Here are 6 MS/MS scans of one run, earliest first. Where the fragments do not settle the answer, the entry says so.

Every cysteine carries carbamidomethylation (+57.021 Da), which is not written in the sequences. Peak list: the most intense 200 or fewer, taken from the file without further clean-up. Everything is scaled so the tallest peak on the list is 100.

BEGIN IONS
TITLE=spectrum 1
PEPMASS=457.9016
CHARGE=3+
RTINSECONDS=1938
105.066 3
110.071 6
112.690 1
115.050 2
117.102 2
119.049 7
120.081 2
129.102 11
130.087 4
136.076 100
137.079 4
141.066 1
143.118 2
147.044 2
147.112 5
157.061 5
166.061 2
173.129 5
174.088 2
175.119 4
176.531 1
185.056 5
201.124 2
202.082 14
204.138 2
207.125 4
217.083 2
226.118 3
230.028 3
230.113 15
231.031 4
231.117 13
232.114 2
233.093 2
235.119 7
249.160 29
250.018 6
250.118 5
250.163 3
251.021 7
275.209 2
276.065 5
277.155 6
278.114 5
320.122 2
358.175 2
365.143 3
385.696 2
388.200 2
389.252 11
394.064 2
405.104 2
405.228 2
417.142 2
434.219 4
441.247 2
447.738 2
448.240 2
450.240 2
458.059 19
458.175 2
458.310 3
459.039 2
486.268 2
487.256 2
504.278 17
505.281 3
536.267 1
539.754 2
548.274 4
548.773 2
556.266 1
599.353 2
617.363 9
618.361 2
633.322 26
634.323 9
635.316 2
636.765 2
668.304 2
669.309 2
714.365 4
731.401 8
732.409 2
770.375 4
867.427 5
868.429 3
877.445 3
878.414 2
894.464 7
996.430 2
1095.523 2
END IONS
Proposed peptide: YLSNYNLN[+0.9840]NKK (confidence 0.95)
Assigned peaks:
| m/z | ion |
|---|---|
| 147.112 | y1+ |
| 275.209 | y2+ |
| 389.252 | y3+ |
| 504.278 | y4+ |
| 617.363 | y5+ |
| 731.401 | y6+ |
| 894.464 | y7+ |
| 447.738 | y7++ |
| 1095.523 | y9+ |
| 548.274 | y9++ |
| 277.155 | b2+ |
| 129.102 | y1-H2O+ |
| 130.087 | y1-NH3+ |
| 486.268 | y4-H2O+ |
| 487.256 | y4-NH3+ |
| 714.365 | y6-NH3+ |
| 877.445 | y7-NH3+ |
| 539.754 | y9-NH3++ |
| 249.160 | a2+ |
| 173.129 | internal-LS-CO |
| 174.088 | internal-SN-CO |
| 201.124 | internal-LS |
| 202.082 | internal-SN |
| 250.118 | internal-NY-CO |
| 278.114 | internal-NY |
| 365.143 | internal-SNY |
| 136.076 | imm. Y |
| 137.079 | imm. Y isotope |
| 250.163 | a2+ isotope |
| 505.281 | y4+ isotope |
| 548.773 | y9++ isotope |
| 618.361 | y5+ isotope |
| 732.409 | y6+ isotope |

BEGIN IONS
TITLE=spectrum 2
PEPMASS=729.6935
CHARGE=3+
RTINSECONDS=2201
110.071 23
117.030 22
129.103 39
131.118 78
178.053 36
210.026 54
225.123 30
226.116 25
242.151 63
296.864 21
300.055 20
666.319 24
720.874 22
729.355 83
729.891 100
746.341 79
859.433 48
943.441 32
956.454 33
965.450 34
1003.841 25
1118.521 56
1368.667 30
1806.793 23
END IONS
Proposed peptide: LQQ[+0.9840]RYEHLCVINEQNNK (confidence 0.75); LQQRYEHLCVINEQNNK at M+1 (confidence 0.10)
Assigned peaks for the leading candidate:
| m/z | ion |
|---|---|
| 746.341 | y6+ |
| 859.433 | y7+ |
| 1118.521 | y9+ |
| 1368.667 | y11+ |
| 242.151 | b2+ |
| 956.454 | b7+ |
| 129.103 | y1-H2O+ |
| 225.123 | b2-NH3+ |
| 110.071 | imm. H |

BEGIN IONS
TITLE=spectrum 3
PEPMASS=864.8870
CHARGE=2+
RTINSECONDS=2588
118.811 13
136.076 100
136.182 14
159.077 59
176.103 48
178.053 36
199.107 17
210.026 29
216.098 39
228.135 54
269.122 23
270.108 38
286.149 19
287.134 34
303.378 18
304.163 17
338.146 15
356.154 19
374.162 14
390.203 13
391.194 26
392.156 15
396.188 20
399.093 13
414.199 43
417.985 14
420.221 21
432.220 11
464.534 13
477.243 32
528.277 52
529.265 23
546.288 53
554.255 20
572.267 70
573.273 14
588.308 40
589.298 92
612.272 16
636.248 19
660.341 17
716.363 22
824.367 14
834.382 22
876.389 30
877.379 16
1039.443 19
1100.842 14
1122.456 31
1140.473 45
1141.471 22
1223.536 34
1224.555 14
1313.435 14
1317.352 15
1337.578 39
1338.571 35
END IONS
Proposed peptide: GGLYGGPSYCGAPTSQR[+0.9840] (confidence 0.90)
Assigned peaks:
| m/z | ion |
|---|---|
| 176.103 | y1+ |
| 304.163 | y2+ |
| 589.298 | y5+ |
| 660.341 | y6+ |
| 877.379 | y8+ |
| 1224.555 | y11+ |
| 228.135 | b3+ |
| 391.194 | b4+ |
| 1140.473 | b12+ |
| 159.077 | y1-NH3+ |
| 286.149 | y2-H2O+ |
| 287.134 | y2-NH3+ |
| 374.162 | y3-NH3+ |
| 572.267 | y5-NH3+ |
| 834.382 | b9-H2O+ |
| 1122.456 | b12-H2O+ |
| 199.107 | internal-PT |
| 216.098 | internal-SQ |
| 414.199 | internal-PTSQ |
| 636.248 | internal-PSYCGA |
| 136.076 | imm. Y |
| 573.273 | y5-NH3+ isotope |
| 1141.471 | b12+ isotope |

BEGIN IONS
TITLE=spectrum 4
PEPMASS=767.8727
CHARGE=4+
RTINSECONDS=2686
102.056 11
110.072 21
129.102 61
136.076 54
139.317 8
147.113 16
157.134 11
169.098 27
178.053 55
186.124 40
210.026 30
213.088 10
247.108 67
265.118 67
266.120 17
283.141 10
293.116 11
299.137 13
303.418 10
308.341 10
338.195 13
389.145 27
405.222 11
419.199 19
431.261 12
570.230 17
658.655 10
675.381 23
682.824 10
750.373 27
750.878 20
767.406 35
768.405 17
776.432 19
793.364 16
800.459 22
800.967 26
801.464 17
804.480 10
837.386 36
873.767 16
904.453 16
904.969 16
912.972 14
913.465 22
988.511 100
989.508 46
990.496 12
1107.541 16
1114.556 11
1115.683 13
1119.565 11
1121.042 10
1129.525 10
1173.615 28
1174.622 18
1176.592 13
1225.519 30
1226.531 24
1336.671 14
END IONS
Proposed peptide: EYNPAVHGPYDPARYYGKPDTPFGQVK at M+2 (confidence 0.85)
Assigned peaks:
| m/z | ion |
|---|---|
| 147.113 | y1+ |
| 431.261 | y4+ |
| 675.381 | y6+ |
| 338.195 | y6++ |
| 776.432 | y7+ |
| 988.511 | y9+ |
| 1173.615 | y11+ |
| 1336.671 | y12+ |
| 750.373 | y13++ |
| 293.116 | b2+ |
| 129.102 | y1-H2O+ |
| 1119.565 | y20-H2O++ |
| 389.145 | b3-H2O+ |
| 793.364 | b7-H2O+ |
| 1225.519 | b11-H2O+ |
| 102.056 | a1+ |
| 265.118 | a2+ |
| 169.098 | internal-PA |
| 186.124 | internal-GK |
| 213.088 | internal-DP |
| 283.141 | internal-NPA |
| 405.222 | internal-PAVH |
| 110.072 | imm. H |
| 136.076 | imm. Y |
| 266.120 | a2+ isotope |
| 750.878 | y13++ isotope |
| 989.508 | y9+ isotope |
| 1174.622 | y11+ isotope |
| 1226.531 | b11-H2O+ isotope |

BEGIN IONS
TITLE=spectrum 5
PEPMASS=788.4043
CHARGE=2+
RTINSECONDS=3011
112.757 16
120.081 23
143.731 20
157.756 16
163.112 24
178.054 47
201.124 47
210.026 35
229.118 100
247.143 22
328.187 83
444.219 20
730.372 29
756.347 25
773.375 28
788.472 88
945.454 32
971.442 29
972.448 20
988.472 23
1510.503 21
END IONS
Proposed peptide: DLVFITNPDQR[+0.9840]EK (confidence 0.80); DLVFITNPDQ[+0.9840]REK (confidence 0.05)
Assigned peaks for the leading candidate:
| m/z | ion |
|---|---|
| 773.375 | y6+ |
| 444.219 | y7++ |
| 988.472 | y8+ |
| 229.118 | b2+ |
| 328.187 | b3+ |
| 756.347 | y6-NH3+ |
| 971.442 | y8-NH3+ |
| 201.124 | a2+ |
| 247.143 | internal-VF |
| 120.081 | imm. F |
| 972.448 | y8-NH3+ isotope |

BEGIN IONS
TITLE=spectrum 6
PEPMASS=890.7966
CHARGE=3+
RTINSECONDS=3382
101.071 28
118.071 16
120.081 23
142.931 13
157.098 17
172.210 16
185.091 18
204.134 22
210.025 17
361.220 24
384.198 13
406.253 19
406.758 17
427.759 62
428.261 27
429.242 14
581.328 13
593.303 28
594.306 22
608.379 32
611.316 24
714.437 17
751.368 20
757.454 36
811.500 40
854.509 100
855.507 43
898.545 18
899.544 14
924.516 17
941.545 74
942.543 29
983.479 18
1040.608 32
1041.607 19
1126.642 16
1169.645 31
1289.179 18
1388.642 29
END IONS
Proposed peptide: GPQTGGISGLDSFGNLEVSPPVTVR[+0.9840]GK (confidence 0.40)
Assigned peaks:
| m/z | ion |
|---|---|
| 204.134 | y2+ |
| 361.220 | y3+ |
| 757.454 | y7+ |
| 854.509 | y8+ |
| 427.759 | y8++ |
| 941.545 | y9+ |
| 1040.608 | y10+ |
| 1169.645 | y11+ |
| 611.316 | b7+ |
| 983.479 | b11+ |
| 1388.642 | b15+ |
| 924.516 | y9-NH3+ |
| 593.303 | b7-H2O+ |
| 157.098 | internal-SP-CO |
| 185.091 | internal-SP |
| 101.071 | imm. Q |
| 120.081 | imm. F |
| 428.261 | y8++ isotope |
| 594.306 | b7-H2O+ isotope |
| 855.507 | y8+ isotope |
| 942.543 | y9+ isotope |
| 1041.607 | y10+ isotope |

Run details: The protein sample was treated with trypsin for digestion. Acquisition details: instrument Q Exactive, fragmentation HCD.